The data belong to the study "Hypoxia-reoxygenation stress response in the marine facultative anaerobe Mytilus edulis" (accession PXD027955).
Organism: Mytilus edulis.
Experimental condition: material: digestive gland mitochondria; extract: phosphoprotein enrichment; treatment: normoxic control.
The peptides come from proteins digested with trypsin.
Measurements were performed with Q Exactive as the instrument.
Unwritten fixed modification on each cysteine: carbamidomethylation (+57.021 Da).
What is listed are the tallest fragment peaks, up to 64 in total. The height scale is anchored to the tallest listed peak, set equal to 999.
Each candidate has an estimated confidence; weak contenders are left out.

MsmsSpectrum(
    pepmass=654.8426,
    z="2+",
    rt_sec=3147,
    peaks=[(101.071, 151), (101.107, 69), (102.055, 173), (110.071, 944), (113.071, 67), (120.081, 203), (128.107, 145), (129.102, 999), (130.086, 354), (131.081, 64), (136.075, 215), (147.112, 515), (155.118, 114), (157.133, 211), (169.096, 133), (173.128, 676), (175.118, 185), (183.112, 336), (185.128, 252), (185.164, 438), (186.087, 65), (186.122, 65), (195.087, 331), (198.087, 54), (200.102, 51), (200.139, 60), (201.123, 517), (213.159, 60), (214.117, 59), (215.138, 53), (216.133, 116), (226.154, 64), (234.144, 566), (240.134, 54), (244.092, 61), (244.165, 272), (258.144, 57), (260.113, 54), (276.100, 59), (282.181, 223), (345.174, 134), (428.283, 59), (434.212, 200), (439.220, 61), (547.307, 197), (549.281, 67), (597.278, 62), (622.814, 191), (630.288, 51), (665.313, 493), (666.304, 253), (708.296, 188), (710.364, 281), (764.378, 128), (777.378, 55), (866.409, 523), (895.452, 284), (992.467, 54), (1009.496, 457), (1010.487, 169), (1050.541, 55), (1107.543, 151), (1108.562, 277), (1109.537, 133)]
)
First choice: VTVNGQYLAESK [near certain, 99%]
Formula: C57H93N15O20
Error: -1.1 ppm
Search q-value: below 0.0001
Protein match: PLXNA (MEDL_1020, A0A8S3PQ76)
Organism: Mytilus edulis
Observed mass: 1307.671 Da
Residues whose order the peaks leave open: V1-T2, G5-Q6, L8-E10
Identified fragments: 147.112 = y1+ | 234.144 = y2+ | 547.307 = y5+ | 710.364 = y6+ | 895.452 = y8+ | 1009.496 = y9+ | 1108.562 = y10+ | 201.123 = b2+ | 129.102 = y1-H2O+ | 130.086 = y1-NH3+ | 216.133 = y2-H2O+ | 345.174 = y3-H2O+ | 439.220 = y8-H2O++ | 992.467 = y9-NH3+ | 183.112 = b2-H2O+ | 282.181 = b3-H2O+ | 173.128 = a2+ | 101.071 = Q immonium | 101.107 = K immonium | 102.055 = E immonium | 136.075 = Y immonium